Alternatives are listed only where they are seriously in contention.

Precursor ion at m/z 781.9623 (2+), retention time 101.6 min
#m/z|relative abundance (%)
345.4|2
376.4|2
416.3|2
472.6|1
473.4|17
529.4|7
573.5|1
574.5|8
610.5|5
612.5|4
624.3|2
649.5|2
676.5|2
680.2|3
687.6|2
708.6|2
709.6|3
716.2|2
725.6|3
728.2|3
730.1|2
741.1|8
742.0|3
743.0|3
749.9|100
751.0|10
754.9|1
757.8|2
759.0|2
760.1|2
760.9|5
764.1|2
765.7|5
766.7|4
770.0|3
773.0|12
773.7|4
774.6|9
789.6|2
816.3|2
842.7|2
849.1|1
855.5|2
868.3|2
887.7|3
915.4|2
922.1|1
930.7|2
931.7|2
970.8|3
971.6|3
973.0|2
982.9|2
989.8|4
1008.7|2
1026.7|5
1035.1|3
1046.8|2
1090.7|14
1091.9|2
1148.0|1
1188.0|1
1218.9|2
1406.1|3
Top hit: (tmt)-DALM(ox)ISLTPK(tmt) (very high, 99%)
Monoisotopic mass: 1561.9155 Da
Precursor mass error: -3.5 ppm
Observed mass: 1561.910 Da
Residues whose order the peaks leave open: P9-K10
Fragment ions: 473.4 = y2 | 574.5 = y3 | 687.6 = y4 | 774.6 = y5 | 887.7 = y6 | 1218.9 = y9 | 345.4 = b1 | 416.3 = b2 | 529.4 = b3 | 676.5 = b4 | 789.6 = b5 | 989.8 = b7 | 1090.7 = b8 | 971.6 = b7-H2O | 773.0 = precursor-H2O^2+ | 1091.9 = b8 13C

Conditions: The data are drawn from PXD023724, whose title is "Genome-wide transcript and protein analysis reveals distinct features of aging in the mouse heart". Organism(s): Mus musculus. Recorded for this sample: strain: Diversity Outbred; material: heart; mixed in run: 10 mice of ages 6, 12 and 18 months, both sexes. Protein cleavage by trypsin. Mass spectrometer Orbitrap Fusion, fragmentation CID. Fragments were measured at unit resolution, so match them within 0.5 m/z.